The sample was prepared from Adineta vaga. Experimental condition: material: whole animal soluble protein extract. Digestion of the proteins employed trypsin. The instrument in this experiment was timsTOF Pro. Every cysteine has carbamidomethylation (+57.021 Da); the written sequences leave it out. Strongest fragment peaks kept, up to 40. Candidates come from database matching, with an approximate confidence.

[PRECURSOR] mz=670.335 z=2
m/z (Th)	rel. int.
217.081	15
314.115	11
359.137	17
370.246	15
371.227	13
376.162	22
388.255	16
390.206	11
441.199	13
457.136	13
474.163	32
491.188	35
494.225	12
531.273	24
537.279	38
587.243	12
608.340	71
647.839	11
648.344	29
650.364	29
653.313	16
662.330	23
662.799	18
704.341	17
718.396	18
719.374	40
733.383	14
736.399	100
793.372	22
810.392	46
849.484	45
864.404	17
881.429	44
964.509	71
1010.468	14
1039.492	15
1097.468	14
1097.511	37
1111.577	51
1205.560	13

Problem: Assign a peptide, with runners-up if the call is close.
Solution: NNFDLQGYQIK
Match probability: 0.99

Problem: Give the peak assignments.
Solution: 359.137: b3-NH3 | 370.246: y3-H2O | 371.227: y3-NH3 | 376.162: b3 | 388.255: y3 | 474.163: b4-NH3 | 491.188: b4 | 587.243: b5-NH3 | 608.340: y5 | 719.374: y6-NH3 | 736.399: y6 | 849.484: y7 | 964.509: y8 | 1111.577: y9

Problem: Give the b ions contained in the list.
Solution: b3 and b4.